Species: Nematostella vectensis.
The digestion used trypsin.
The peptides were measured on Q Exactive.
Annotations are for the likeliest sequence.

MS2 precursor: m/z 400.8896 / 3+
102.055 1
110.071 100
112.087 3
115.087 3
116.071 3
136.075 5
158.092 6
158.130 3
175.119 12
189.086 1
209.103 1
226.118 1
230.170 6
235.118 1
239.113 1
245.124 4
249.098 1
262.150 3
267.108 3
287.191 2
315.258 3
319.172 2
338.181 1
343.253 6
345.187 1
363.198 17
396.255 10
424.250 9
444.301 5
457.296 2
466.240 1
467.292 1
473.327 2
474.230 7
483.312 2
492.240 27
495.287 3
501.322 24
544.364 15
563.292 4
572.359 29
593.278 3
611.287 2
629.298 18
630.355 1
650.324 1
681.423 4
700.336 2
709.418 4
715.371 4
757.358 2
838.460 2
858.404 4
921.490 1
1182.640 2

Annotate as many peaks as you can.
y1 = 175.119; y2 = 262.150; y3 = 363.198; y4 = 492.240; y5 = 629.298; y6 = 700.336; y7 = 757.358; y8 = 858.404; b1 = 343.253; b2 = 444.301; b3 = 501.322; b4 = 572.359; b5 = 709.418; b6 = 838.460; y1-NH3 = 158.092; y2-NH3 = 245.124; y3-H2O = 345.187; y4-H2O = 474.230; y5-H2O = 611.287; b3-H2O = 483.312; b7-H2O = 921.490; a1 = 315.258; a3 = 473.327; a4 = 544.364; a5 = 681.423; TS internal = 189.086; AH internal = 209.103; HE-CO internal = 239.113; HE-H2O internal = 249.098; HE internal = 267.108; imm E = 102.055; imm H = 110.071; imm R-NH3 = 112.087; intact tag = 230.170

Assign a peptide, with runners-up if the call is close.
{"[TMT6plex]-LTGAHETSR": "99%"}